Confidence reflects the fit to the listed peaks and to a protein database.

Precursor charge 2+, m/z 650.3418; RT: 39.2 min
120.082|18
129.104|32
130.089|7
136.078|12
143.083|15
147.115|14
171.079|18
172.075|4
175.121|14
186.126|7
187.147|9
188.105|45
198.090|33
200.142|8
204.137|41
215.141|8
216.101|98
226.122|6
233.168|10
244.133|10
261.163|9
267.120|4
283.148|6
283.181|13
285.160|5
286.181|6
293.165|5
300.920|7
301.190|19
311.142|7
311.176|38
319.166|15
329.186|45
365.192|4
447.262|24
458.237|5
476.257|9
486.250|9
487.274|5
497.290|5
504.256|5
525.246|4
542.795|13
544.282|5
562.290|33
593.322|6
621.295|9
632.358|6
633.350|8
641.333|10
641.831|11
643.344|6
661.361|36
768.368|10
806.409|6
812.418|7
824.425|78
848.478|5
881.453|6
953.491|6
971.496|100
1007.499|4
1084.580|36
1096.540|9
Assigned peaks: 971.496 -> y8, 216.101 -> b2, 824.425 -> y7, 329.186 -> b3, 188.105 -> a2, 204.137 -> y2, 311.176 -> b3-H2O, 1084.580 -> y9, 661.361 -> y6, 198.090 -> b2-H2O, 562.290 -> y5, 129.104 -> y1-H2O, 447.262 -> y4, 301.190 -> a3, 120.082 -> imm F, 319.166 -> y3, 147.115 -> y1, 542.795 -> y9++, 136.078 -> imm Y, 641.831 -> precursor-NH3++, 641.333 -> precursor-H2O++, 233.168 -> LF-CO internal, 244.133 -> DK internal, 486.250 -> y8++, 476.257 -> b4, 187.147 -> TL-CO internal, 1096.540 -> b9, 261.163 -> LF internal, 215.141 -> TL internal, 311.142 -> FY internal, 130.089 -> y1-NH3, 186.126 -> y2-H2O, 806.409 -> y7-H2O, 953.491 -> y8-H2O, 643.344 -> y6-H2O, 593.322 -> y10++, 283.148 -> FY-CO internal, 544.282 -> y5-H2O
Possible sequences:
1) NTLFYVDKDGK - 0.50
2) NTIFYVDKDGK - 0.50

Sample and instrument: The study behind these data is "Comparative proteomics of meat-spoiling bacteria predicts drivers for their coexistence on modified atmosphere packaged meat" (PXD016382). Experimental condition: material: bacterial cells; medium: meat simulation medium; time: exponential growth phase. Proteolytic enzyme: trypsin. For these measurements the instrument was Q Exactive HF-X and fragmentation was done by HCD.